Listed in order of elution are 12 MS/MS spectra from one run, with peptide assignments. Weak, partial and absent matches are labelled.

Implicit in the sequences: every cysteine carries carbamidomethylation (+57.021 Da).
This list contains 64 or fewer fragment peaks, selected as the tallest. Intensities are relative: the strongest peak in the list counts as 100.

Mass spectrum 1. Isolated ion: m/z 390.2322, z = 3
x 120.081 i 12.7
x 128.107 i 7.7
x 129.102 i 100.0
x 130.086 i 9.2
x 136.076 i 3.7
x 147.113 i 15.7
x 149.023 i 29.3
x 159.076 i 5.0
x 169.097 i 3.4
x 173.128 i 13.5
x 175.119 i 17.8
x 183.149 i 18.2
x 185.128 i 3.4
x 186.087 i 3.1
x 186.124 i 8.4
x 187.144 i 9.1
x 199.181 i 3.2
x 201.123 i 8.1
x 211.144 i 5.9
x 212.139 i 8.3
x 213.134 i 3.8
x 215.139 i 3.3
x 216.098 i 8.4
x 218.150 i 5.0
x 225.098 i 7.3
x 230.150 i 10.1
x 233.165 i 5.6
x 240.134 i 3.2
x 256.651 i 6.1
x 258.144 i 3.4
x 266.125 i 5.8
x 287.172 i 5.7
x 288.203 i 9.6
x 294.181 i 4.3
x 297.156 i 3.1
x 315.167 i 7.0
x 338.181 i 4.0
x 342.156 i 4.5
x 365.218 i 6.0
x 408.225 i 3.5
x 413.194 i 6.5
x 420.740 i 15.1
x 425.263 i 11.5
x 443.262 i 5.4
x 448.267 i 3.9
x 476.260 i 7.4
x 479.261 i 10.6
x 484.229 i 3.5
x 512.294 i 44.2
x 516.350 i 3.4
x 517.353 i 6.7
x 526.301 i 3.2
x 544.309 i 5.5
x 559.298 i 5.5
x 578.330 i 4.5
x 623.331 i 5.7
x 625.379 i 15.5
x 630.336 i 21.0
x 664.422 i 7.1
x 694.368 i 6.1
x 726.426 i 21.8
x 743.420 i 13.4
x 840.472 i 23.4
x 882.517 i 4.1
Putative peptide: K[Methyl]SGGVTISHLR
Confidence in the match: 0.40
Also possible: none close
Ion assignments: 175.119 (y1); 288.203 (y2); 425.263 (y3); 213.134 (y3^2); 512.294 (y4); 256.651 (y4^2); 625.379 (y5); 726.426 (y6); 882.517 (y8); 230.150 (b2); 287.172 (b3); 443.262 (b5); 544.309 (b6); 212.139 (b2-18); 526.301 (b6-18); 240.134 (int(GVT-18)); 258.144 (int(GVT)); 315.167 (int(GGVT)); 338.181 (int(ISH))

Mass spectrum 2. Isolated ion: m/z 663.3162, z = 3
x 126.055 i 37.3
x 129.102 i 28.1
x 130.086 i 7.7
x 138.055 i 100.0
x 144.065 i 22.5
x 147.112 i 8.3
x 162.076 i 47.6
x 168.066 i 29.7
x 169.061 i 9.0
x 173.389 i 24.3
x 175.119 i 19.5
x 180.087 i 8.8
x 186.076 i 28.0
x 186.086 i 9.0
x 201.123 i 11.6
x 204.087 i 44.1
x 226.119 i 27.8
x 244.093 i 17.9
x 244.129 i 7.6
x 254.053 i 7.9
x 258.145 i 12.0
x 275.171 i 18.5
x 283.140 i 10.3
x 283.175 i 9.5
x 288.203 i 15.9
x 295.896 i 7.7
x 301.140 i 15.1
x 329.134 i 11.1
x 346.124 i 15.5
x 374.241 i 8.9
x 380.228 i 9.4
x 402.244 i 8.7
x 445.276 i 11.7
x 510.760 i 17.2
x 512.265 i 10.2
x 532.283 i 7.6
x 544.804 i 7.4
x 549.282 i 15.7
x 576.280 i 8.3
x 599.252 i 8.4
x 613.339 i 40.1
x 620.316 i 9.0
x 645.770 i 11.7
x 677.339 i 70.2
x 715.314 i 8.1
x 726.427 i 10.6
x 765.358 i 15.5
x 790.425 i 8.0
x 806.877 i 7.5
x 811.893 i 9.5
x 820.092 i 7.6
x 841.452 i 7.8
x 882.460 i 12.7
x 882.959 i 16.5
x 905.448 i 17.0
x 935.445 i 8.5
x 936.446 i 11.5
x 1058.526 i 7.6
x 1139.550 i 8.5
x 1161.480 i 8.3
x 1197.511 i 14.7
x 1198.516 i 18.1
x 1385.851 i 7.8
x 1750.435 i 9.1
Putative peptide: QGEEFSGLFSDIDLNSTK picked at isotope +1
Confidence in the match: 0.90
Also possible: none close
Mods: none
Formula: C86H131N21O33
Bonds covered: 6 of 17
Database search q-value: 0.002
Ion assignments: 147.112 (y1); 677.339 (y6); 790.425 (y7); 905.448 (y8); 1139.550 (y10); 186.086 (b2); 1197.511 (b11); 129.102 (y1-18); 130.086 (y1-17); 169.061 (b2-17); 1198.516 (b11 isotope)

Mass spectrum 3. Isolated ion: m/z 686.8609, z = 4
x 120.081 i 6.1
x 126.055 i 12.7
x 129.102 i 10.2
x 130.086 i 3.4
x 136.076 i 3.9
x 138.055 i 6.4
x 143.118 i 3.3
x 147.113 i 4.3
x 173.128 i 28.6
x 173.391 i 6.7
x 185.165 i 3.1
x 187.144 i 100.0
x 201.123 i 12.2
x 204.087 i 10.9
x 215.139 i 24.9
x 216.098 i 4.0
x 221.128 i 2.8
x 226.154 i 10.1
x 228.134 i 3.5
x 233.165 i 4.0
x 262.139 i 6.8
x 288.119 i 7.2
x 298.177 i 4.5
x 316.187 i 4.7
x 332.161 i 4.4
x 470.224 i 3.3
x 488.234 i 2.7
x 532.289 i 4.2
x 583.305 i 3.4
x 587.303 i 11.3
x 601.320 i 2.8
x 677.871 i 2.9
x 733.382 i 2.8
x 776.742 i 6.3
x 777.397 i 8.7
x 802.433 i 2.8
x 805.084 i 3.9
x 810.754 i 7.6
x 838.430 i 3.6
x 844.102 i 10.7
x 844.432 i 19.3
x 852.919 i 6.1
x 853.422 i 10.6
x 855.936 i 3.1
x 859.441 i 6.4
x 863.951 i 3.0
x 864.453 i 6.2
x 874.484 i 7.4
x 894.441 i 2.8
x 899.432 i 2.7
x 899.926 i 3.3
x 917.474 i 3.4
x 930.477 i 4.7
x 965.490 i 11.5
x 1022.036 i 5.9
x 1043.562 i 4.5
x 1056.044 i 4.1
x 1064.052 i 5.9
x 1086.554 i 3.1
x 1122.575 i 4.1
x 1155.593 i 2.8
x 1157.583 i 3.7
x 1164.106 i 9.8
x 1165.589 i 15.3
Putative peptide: TITVSAELPKPSISSN[HexNAc]NSKPVEDK
Confidence in the match: 0.15
Also possible: TITVSAELPKPSISSNN[HexNAc]SKPVEDK 0.15
Ion assignments under the best match: 147.113 (y1); 262.139 (y2); 587.303 (y5); 802.433 (y7); 852.919 (y14^2); 965.490 (y16^2); 1022.036 (y17^2); 1086.554 (y18^2); 1165.589 (y20^2); 777.397 (y20^3); 844.102 (y22^3); 215.139 (b2); 316.187 (b3); 129.102 (y1-18); 130.086 (y1-17); 298.177 (b3-18); 187.144 (a2); 173.128 (int(TV-28)); 201.123 (int(TV)); 226.154 (int(PK)); 288.119 (int(SAE)); 844.432 (y22^3 isotope); 853.422 (y14^2 isotope)

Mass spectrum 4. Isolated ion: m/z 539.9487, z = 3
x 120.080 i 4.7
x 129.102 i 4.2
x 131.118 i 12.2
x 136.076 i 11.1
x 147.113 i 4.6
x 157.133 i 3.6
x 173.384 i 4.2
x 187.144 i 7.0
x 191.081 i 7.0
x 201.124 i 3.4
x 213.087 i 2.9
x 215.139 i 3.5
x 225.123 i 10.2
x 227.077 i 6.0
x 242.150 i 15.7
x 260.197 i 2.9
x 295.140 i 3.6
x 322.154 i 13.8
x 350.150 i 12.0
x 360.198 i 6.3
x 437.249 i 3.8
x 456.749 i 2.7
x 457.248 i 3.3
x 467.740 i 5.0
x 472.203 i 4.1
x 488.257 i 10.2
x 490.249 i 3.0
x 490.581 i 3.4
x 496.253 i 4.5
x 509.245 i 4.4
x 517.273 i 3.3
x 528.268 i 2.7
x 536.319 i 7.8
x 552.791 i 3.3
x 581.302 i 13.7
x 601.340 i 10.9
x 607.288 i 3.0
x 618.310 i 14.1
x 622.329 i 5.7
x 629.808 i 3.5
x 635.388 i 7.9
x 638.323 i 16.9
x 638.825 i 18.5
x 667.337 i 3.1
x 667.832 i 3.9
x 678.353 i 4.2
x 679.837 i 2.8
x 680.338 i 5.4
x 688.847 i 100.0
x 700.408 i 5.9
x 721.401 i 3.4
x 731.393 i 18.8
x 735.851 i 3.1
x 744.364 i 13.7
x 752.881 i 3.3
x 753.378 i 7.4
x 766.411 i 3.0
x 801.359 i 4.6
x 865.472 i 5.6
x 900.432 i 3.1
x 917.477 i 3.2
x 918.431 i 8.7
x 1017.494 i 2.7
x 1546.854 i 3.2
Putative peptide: LQTNGAVPDVLQQGR + a sodium ion in place of a proton (+21.982 Da) (site open)
Confidence in the match: 0.90
Also possible: none close
Ion assignments: 360.198 (y3); 488.257 (y4); 601.340 (y5); 700.408 (y6); 467.740 (y8^2); 517.273 (y9^2); 552.791 (y10^2); 581.302 (y11^2); 638.323 (y12^2); 688.847 (y13^2); 752.881 (y14^2); 242.150 (b2); 918.431 (b9); 1017.494 (b10); 629.808 (y12-17^2); 679.837 (y13-18^2); 680.338 (y13-17^2); 744.364 (y14-17^2); 225.123 (b2-17); 496.253 (b5-18); 667.337 (b7-17); 638.825 (y12^2 isotope)

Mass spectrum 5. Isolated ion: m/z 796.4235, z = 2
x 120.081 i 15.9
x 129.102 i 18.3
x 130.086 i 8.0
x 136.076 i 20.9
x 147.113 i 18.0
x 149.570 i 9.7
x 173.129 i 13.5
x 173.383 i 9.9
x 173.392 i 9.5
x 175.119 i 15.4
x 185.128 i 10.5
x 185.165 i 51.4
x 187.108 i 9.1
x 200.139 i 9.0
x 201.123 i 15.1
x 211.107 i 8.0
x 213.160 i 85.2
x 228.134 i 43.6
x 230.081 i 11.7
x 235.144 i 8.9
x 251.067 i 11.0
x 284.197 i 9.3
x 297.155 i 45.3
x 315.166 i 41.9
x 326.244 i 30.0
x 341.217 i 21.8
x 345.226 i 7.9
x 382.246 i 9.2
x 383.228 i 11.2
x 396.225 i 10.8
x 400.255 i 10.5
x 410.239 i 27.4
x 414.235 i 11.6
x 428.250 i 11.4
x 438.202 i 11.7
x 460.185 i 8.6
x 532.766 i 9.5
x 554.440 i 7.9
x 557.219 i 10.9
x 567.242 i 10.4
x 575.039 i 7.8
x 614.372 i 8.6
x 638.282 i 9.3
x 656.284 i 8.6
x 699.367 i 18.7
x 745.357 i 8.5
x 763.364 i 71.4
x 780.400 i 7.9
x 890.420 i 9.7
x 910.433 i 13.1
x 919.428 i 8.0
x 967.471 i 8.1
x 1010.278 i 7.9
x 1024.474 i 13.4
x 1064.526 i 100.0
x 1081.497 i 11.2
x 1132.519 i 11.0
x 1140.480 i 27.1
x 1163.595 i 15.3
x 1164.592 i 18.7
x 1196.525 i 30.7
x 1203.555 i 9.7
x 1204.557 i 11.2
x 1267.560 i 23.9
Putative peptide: LNSIVPEGSADVYVK picked at isotope +1
Confidence in the match: 0.90
Also possible: none close
Mods: none
Formula: C71H115N17O24
Bonds covered: 6 of 14
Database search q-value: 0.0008
Ion assignments: 147.113 (y1); 967.471 (y9); 1064.526 (y10); 532.766 (y10^2); 1163.595 (y11); 228.134 (b2); 315.166 (b3); 428.250 (b4); 129.102 (y1-18); 130.086 (y1-17); 211.107 (b2-17); 297.155 (b3-18); 410.239 (b4-18); 1164.592 (b12-18); 200.139 (a2); 400.255 (a4); 414.235 (int(NSIV)); 557.219 (int(PEGSAD)); 136.076 (Imm-Y)

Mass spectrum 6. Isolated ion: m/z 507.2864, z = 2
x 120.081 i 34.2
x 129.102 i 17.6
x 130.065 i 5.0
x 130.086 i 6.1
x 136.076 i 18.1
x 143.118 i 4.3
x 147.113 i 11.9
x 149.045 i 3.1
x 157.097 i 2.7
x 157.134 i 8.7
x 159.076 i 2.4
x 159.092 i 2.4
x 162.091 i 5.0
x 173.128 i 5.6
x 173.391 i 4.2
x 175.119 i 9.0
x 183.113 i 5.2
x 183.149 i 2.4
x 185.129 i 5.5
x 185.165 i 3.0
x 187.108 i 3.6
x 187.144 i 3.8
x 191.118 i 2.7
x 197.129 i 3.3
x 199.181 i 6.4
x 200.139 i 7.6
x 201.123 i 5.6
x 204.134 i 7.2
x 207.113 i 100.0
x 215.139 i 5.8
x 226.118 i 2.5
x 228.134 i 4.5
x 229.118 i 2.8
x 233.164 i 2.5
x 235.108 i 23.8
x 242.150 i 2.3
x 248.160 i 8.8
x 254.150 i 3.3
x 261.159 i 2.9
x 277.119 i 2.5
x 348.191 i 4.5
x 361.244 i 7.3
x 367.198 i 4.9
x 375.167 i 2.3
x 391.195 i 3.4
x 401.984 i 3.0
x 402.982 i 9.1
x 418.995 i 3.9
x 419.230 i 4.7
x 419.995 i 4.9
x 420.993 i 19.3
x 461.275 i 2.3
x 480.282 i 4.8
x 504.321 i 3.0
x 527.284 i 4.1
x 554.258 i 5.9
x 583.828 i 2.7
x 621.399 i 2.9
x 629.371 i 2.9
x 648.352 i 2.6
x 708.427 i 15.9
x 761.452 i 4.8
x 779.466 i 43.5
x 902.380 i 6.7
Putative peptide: SFASIFLTK
Confidence in the match: 0.99
Also possible: none close
Mods: none
Formula: C49H76N10O13
Bonds covered: 6 of 8
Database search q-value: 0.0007
Ion assignments: 147.113 (y1); 248.160 (y2); 361.244 (y3); 621.399 (y5); 708.427 (y6); 779.466 (y7); 235.108 (b2); 129.102 (y1-18); 130.086 (y1-17); 761.452 (y7-18); 375.167 (b4-18); 207.113 (a2); 159.076 (int(AS)); 173.128 (int(SI-28)); 183.113 (int(SI-18)); 187.144 (int(LT-28)); 197.129 (int(LT-18)); 201.123 (int(SI)); 215.139 (int(LT)); 233.164 (int(IF-28)); 261.159 (int(IF)); 348.191 (int(SIF)); 419.230 (int(FASI)); 461.275 (int(SIFL)); 120.081 (Imm-F)

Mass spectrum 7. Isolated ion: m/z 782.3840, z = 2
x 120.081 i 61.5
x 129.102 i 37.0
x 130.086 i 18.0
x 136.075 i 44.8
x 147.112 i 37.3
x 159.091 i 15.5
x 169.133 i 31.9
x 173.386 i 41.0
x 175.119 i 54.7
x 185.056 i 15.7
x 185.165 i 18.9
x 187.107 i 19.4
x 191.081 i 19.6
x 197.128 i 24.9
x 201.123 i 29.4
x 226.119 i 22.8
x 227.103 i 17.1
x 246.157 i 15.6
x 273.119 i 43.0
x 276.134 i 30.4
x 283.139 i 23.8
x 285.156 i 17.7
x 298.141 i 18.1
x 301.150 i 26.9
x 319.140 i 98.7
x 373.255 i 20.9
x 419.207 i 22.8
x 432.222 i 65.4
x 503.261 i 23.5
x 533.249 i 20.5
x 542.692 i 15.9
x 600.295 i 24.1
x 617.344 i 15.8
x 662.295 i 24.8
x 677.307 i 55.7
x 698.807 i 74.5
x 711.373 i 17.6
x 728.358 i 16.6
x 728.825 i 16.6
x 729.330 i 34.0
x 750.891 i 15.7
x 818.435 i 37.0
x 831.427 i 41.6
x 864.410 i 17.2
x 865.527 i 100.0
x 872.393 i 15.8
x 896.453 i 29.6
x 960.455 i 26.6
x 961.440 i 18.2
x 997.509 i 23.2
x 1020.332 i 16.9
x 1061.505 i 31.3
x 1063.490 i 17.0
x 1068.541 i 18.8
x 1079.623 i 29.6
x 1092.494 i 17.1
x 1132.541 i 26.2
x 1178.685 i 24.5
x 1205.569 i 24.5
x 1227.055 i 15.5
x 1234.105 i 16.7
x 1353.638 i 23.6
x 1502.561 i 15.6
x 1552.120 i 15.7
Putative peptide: [Carbamyl]-FQLATGQLENPM[Oxidation]R
Confidence in the match: 0.85
Also possible: [Carbamyl]-FQLATGQLENP[Oxidation]MR 0.05
Mods: carbamylation on the N-terminus and oxidation on M12
Formula: C66H106N20O22S
Bonds covered: 9 of 12
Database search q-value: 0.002
Ion assignments under the best match: 175.119 (y1); 419.207 (y3); 533.249 (y4); 662.295 (y5); 960.455 (y8); 1061.505 (y9); 1132.541 (y10); 191.081 (b1); 319.140 (b2); 432.222 (b3); 503.261 (b4); 711.373 (y6-64); 896.453 (y8-64); 997.509 (y9-64); 1068.541 (y10-64); 120.081 (Imm-F)

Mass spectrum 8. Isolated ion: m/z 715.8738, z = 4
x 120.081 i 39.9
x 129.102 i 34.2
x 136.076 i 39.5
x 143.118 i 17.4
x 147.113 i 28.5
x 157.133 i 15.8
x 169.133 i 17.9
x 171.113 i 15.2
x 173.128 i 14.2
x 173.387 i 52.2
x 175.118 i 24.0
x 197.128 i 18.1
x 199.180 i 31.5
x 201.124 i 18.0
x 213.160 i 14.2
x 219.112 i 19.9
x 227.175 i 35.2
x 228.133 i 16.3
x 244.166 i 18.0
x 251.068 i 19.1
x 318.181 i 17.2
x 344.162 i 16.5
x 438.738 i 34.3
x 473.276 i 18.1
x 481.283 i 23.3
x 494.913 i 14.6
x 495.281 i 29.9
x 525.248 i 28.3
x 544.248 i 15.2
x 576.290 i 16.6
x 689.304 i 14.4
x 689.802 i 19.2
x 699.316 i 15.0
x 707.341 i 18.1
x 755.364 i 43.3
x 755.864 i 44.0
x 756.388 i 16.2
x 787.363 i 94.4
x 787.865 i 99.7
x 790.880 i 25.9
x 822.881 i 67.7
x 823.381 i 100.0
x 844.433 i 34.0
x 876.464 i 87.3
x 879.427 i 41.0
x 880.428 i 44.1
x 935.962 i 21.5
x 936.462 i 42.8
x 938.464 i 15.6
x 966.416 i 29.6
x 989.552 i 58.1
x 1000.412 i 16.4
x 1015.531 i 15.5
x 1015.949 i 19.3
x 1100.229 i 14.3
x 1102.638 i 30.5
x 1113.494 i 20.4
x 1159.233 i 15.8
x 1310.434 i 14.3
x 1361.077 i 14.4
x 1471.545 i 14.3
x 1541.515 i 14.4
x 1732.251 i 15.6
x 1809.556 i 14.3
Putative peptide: LGVAHGVANGILLAPVM[Oxidation]EYNKDFTGEK picked at isotope +1
Confidence in the match: 0.80
Also possible: LGVAHGVANGILLAPVMEYNKDYTGEK picked at isotope +1 0.05
Ion assignments under the best match: 147.113 (y1); 938.464 (y8); 689.304 (y11^2); 787.363 (y13^2); 525.248 (y13^3); 822.881 (y14^2); 879.427 (y15^2); 935.962 (y16^2); 171.113 (b2); 876.464 (b10); 438.738 (b10^2); 989.552 (b11); 495.281 (b11^2); 1102.638 (b12); 129.102 (y1-18); 755.364 (y13-64^2); 790.880 (y14-64^2); 143.118 (a2); 228.133 (int(GVA)); 344.162 (int(PVM[Oxidation])); 120.081 (Imm-F); 136.076 (Imm-Y); 689.802 (y11^2 isotope); 755.864 (y13-64^2 isotope); 787.865 (y13^2 isotope); 823.381 (y14^2 isotope); 936.462 (y16^2 isotope)

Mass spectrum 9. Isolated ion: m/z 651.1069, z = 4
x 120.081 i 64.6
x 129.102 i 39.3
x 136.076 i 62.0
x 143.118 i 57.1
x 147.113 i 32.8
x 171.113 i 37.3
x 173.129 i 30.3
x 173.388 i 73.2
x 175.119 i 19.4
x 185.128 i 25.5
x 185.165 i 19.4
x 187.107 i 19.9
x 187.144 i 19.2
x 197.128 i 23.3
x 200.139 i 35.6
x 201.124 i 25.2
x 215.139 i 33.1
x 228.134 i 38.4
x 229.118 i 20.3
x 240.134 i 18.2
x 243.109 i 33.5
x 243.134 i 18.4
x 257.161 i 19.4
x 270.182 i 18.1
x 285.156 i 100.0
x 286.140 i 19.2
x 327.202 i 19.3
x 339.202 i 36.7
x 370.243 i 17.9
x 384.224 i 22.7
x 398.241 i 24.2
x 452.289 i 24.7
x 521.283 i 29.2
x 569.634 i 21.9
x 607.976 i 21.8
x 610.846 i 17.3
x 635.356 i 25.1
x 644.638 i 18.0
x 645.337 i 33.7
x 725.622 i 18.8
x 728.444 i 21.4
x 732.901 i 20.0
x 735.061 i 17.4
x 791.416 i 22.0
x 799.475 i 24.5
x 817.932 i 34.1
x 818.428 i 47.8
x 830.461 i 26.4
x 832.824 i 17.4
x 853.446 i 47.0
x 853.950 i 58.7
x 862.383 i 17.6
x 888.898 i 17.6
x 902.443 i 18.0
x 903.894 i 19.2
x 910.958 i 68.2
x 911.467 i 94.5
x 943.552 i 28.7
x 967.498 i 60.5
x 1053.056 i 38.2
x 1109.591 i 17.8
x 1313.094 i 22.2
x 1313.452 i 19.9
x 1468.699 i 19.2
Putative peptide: IGNLVGILDAGNGHGLYHANINVLR picked at isotope +1
Confidence in the match: 0.90
Also possible: none close
Mods: none
Formula: C115H186N36O33
Bonds covered: 11 of 24
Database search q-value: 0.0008
Ion assignments: 175.119 (y1); 728.444 (y6); 799.475 (y7); 635.356 (y11^2); 817.932 (y15^2); 853.446 (y16^2); 910.958 (y17^2); 967.498 (y18^2); 645.337 (y18^3); 735.061 (y21^3); 171.113 (b2); 285.156 (b3); 398.241 (b4); 370.243 (y3-17); 902.443 (y17-17^2); 143.118 (a2); 257.161 (a3); 243.109 (int(AGN)); 270.182 (int(LVG)); 327.202 (int(NLV)); 384.224 (int(GNLV)); 136.076 (Imm-Y); 818.428 (y15^2 isotope); 853.950 (y16^2 isotope); 911.467 (y17^2 isotope)

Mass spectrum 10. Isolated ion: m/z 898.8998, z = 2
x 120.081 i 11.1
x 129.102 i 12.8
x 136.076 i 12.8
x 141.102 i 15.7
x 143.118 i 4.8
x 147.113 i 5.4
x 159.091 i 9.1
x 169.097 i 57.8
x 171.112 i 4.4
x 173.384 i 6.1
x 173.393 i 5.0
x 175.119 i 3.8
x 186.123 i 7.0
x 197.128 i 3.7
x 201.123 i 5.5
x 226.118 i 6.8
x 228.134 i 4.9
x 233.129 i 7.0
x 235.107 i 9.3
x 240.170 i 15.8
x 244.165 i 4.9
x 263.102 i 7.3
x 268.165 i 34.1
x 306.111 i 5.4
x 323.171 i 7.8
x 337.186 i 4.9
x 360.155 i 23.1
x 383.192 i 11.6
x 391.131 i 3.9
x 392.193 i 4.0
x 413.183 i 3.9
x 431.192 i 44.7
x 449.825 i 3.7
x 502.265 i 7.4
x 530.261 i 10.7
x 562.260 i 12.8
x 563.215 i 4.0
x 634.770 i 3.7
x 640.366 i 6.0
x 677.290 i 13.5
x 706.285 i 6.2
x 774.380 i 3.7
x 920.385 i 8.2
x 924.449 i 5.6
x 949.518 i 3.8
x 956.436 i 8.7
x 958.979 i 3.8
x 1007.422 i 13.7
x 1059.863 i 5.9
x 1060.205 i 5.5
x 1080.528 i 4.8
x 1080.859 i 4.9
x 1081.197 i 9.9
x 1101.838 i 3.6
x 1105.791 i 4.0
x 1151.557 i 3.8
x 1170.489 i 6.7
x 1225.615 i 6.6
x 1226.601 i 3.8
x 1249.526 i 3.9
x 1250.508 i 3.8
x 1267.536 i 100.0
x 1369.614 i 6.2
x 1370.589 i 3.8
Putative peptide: DFPAVPYSGWDFND[Dehydrated]GK
Confidence in the match: 0.75
Also possible: none close
Ion assignments: 147.113 (y1); 562.260 (y5); 677.290 (y6); 920.385 (y8); 1007.422 (y9); 1170.489 (y10); 1267.536 (y11); 263.102 (b2); 360.155 (b3); 431.192 (b4); 530.261 (b5); 129.102 (y1-18); 186.123 (y2-18); 1249.526 (y11-18); 1250.508 (y11-17); 413.183 (b4-18); 235.107 (a2); 502.265 (a5); 141.102 (int(PA-28)); 143.118 (int(AV-28)); 169.097 (int(PA)); 171.112 (int(AV)); 197.128 (int(VP)); 268.165 (int(PAV)); 706.285 (int(PYSGWD)); 120.081 (Imm-F); 136.076 (Imm-Y); 159.091 (Imm-W)

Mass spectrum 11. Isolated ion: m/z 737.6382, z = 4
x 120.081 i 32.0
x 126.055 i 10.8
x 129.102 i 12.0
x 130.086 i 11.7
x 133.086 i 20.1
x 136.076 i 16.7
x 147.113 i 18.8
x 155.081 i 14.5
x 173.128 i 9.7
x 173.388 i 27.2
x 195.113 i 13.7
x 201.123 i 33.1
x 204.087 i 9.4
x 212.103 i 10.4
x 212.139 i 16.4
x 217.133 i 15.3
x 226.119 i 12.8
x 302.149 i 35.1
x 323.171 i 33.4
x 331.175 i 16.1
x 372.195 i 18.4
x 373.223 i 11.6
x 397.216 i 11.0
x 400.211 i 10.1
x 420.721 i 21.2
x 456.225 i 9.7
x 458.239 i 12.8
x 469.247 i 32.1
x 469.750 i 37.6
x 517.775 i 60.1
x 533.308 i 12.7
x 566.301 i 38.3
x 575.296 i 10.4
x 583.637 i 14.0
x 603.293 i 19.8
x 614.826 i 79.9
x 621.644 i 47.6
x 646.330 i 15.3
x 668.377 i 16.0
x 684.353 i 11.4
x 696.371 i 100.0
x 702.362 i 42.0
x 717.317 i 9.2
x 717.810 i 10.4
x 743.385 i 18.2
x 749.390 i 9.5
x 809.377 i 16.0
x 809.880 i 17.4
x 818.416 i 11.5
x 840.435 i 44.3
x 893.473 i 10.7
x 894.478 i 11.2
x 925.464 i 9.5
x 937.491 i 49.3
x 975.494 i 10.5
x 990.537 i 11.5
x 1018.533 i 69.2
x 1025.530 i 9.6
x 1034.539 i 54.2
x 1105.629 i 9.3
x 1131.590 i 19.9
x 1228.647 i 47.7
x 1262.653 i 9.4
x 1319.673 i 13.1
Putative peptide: YPPGPLAPPQPFGPGFVPPPPPPPYGPGR
Confidence in the match: 0.90
Also possible: none close
Mods: none
Formula: C146H203N33O33
Bonds covered: 11 of 28
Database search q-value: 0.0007
Ion assignments: 646.330 (y6); 743.385 (y7); 372.195 (y7^2); 840.435 (y8); 420.721 (y8^2); 937.491 (y9); 469.247 (y9^2); 1034.539 (y10); 517.775 (y10^2); 1131.590 (y11); 566.301 (y11^2); 1228.647 (y12); 614.826 (y12^2); 696.371 (b7); 1018.533 (b10); 1262.653 (b12); 1319.673 (b13); 668.377 (a7); 990.537 (a10); 155.081 (int(PG)); 195.113 (int(PP)); 212.103 (int(GPG)); 226.119 (int(PQ)); 302.149 (int(PFG)); 323.171 (int(PPQ)); 456.225 (int(PFGPG)); 533.308 (int(PPGPLA)); 603.293 (int(PFGPGF)); 120.081 (Imm-F); 136.076 (Imm-Y); 469.750 (y9^2 isotope)

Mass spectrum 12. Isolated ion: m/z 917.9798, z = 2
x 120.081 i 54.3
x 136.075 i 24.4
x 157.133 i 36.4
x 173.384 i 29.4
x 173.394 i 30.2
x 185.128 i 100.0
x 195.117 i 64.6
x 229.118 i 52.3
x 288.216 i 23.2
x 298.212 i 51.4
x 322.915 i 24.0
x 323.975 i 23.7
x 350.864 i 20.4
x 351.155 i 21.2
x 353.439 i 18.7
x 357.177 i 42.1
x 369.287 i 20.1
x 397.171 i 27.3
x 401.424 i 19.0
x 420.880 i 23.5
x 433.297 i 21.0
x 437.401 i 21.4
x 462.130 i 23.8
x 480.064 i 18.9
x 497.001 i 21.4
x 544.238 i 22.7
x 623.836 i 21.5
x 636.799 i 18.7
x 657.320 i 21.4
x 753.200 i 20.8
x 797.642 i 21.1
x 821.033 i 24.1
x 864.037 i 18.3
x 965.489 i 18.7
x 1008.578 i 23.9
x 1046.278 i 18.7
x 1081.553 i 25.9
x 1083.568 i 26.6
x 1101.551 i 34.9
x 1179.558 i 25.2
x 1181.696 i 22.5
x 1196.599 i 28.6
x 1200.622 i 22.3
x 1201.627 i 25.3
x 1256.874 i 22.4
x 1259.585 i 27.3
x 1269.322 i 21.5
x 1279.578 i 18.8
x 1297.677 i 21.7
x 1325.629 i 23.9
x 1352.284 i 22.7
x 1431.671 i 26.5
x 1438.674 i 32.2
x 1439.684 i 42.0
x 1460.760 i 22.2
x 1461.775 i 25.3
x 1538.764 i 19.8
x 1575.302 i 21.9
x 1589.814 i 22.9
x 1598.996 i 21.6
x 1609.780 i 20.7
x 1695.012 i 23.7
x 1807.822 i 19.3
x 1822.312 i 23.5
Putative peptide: LALVNENPLDVLFQEV, carrying a sodium ion in place of a proton (+21.982 Da) at an undetermined site
Confidence in the match: 0.40
Also possible: none close
Ion assignments: 397.171 (y3); 544.238 (y4); 657.320 (y5); 1081.553 (y9); 1438.674 (y12); 185.128 (b2); 298.212 (b3); 157.133 (a2); 120.081 (Imm-F); 1439.684 (y12 isotope)

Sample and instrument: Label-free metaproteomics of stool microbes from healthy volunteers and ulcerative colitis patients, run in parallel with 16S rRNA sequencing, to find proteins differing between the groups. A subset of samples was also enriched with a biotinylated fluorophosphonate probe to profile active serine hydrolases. Sample details: organism: human gut microbiota; material: fecal microbes (stool). The digest was prepared with trypsin. Setup: Orbitrap Fusion, HCD.